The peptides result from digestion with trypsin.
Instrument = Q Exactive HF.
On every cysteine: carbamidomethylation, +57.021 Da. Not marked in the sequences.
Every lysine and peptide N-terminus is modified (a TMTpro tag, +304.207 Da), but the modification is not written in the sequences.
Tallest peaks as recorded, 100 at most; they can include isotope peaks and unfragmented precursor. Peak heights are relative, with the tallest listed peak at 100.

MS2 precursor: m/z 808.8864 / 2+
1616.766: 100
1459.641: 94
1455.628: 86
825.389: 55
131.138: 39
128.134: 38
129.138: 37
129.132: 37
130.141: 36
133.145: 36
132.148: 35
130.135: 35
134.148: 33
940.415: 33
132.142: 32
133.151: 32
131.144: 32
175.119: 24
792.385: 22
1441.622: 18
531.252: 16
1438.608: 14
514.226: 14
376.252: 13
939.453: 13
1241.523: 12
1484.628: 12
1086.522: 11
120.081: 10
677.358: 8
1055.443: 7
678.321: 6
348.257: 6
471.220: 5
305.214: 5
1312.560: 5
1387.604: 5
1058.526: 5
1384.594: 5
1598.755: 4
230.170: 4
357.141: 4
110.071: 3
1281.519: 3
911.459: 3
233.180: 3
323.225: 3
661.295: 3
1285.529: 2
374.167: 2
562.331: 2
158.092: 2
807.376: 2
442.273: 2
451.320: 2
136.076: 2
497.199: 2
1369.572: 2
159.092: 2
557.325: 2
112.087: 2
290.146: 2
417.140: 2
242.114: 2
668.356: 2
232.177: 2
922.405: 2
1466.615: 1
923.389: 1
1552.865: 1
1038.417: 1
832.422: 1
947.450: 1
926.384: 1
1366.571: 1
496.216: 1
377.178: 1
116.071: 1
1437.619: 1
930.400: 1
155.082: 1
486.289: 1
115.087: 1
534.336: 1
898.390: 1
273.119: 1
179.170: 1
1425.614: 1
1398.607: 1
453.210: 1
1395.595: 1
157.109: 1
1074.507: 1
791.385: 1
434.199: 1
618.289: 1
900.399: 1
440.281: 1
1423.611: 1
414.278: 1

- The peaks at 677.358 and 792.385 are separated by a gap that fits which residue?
  Peak-to-peak difference 115.027; matches aspartate (D), residue mass 115.027.

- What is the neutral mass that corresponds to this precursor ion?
  Taking the proton mass 1.00728 off the m/z and then multiplying by 2 gives 1615.758 Da.

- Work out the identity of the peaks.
  112.087 immonium R-17
120.081 immonium F
128.134 reporter ion
129.132 reporter ion
129.138 reporter ion
130.135 reporter ion
130.141 reporter ion
131.138 reporter ion
131.144 reporter ion
132.142 reporter ion
132.148 reporter ion
133.145 reporter ion
133.151 reporter ion
134.148 reporter ion
157.109 y(1)-18
158.092 y(1)-17
159.092 immonium W
175.119 y(1)
242.114 int. PGS
273.119 y(2)-17
290.146 y(2)
305.214 tag ion
348.257 a(1)
357.141 int. PGSD
376.252 b(1)
377.178 y(3)
417.140 int. WDD
434.199 y(4)
514.226 y(5)-17
531.252 y(5)
534.336 a(2)
562.331 b(2)
661.295 y(6)-17
677.358 b(3)
678.321 y(6)
792.385 b(4)
825.389 y(7)
911.459 a(5)
922.405 y(8)-18
923.389 y(8)-17
939.453 b(5)
940.415 y(8)
1038.417 y(9)-17
1055.443 y(9)
1058.526 a(6)
1086.522 b(6)
1241.523 y(10)
1616.766 precursor

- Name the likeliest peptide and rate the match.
  1. AWDDFFPGSDR [99%]